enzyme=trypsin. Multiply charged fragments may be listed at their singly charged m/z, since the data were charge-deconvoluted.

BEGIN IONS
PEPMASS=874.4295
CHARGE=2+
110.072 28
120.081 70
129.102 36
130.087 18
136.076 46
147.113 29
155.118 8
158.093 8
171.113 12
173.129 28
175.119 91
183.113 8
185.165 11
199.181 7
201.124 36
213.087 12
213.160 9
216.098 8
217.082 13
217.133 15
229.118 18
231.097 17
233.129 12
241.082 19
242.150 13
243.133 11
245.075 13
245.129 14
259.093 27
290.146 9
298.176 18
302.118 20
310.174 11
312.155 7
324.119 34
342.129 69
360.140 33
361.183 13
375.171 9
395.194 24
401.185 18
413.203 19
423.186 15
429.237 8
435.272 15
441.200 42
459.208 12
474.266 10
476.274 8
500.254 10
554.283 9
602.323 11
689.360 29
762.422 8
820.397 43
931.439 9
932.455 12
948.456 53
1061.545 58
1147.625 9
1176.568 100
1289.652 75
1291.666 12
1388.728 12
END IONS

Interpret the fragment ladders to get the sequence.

Precursor m/z 874.4295, charge 2+, neutral mass 1746.844 Da.

Reading from the C-terminal end, the y series starts at water plus a proton (19.018):
y1 175.119: +156.101 = R
y2 290.146: +115.027 = D
y3 361.183: +71.037 = A
y4 474.266: +113.083 = L/I
y5 602.323: +128.057 = Q
y6 689.360: +87.037 = S
y7 820.397: +131.037 = M
y8 948.456: +128.059 = Q
y9 1061.545: +113.089 = L/I
y10 1176.568: +115.023 = D
y11 1289.652: +113.084 = L/I
y12 1388.728: +99.076 = V
Last y ion to MH+: 359.12 = unidentified residues

b ions read from the N-terminal end; the starting point is a proton (1.007):
b2 259.093: +258.086 = a gap consistent with E + E
b3 360.140: +101.047 = T
b4 459.208: +99.068 = V

From these steps alone: <258.086>TVLDLQMSQLADR. Read L as L or I.

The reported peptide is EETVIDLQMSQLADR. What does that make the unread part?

- EE: calculated 258.085, observed 258.086
The peptide's calculated mass is 1746.846 Da.

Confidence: secure, 99%
Assigned peaks:
- 158.093: y1-NH3
- 173.129: int(TV-CO)
- 175.119: y1
- 183.113: int(TV-H2O)
- 185.165: int(VI-CO)
- 201.124: int(TV)
- 213.160: int(VI)
- 216.098: int(SQ)
- 229.118: int(ID)
- 231.097: a2
- 241.082: b2-H2O
- 242.150: int(LQ)
- 259.093: b2
- 290.146: y2
- 342.129: b3-H2O
- 360.140: b3
- 361.183: y3
- 429.237: int(TVID)
- 441.200: b4-H2O
- 459.208: b4
- 474.266: y4
- 554.283: b5-H2O
- 602.323: y5
- 689.360: y6
- 820.397: y7
- 931.439: y8-NH3
- 948.456: y8
- 1061.545: y9
- 1176.568: y10
- 1289.652: y11
- 1388.728: y12